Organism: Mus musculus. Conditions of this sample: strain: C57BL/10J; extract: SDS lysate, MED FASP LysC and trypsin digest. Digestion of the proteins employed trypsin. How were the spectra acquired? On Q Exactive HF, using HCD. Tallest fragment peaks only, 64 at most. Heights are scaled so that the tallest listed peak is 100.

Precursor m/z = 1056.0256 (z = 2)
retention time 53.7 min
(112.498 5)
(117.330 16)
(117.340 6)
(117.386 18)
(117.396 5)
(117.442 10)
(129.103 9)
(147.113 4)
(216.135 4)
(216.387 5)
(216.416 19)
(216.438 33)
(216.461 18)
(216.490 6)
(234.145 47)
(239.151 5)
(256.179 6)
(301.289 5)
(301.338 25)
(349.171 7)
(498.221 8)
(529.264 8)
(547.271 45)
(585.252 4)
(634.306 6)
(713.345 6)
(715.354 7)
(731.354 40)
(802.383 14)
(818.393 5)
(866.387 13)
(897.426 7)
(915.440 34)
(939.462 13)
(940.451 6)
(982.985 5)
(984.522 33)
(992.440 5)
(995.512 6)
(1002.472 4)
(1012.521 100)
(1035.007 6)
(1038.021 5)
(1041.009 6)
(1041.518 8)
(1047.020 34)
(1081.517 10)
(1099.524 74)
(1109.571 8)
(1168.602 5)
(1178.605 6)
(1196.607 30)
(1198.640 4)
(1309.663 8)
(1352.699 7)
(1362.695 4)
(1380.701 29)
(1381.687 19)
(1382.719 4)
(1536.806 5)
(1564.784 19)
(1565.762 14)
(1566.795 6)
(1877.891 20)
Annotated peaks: 129.10: y1-H2O; 147.11: y1; 216.14: y2-H2O; 234.15: y2; 239.15: b2-NH3; 256.18: b2; 349.17: y3; 498.22: int(PSPTD); 529.26: y5-H2O; 547.27: y5; 585.25: int(PSPTDS); 634.31: y6; 713.35: y7-H2O; 715.35: b7; 731.35: y7; 802.38: b8; 818.39: y8; 897.43: y9-H2O; 915.44: y9; 939.46: b19++; 982.99: b20++; 984.52: a10; 995.51: b10-NH3; 1002.47: y10; 1012.52: b10; 1047.02: parent-H2O++; 1081.52: y11-H2O; 1099.52: y11; 1109.57: b11; 1178.61: b12-H2O; 1196.61: b12; 1309.66: y13; 1352.70: a14; 1362.70: b14-H2O; 1380.70: b14; 1564.78: b16; 1877.89: b19
Match: VRMGPSSSPIPSPSPSPTDSK
Estimated probability: 0.99
Could also be: -
Molecular formula: C89H147N25O32S
Cleavages seen: 13 of 20
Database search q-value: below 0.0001
Source protein: Protein kinase C gamma type (Prkcg, P63318)
Order not fixed by the main ion series: V1-R2, M3-S7, P9-I10, P17-T18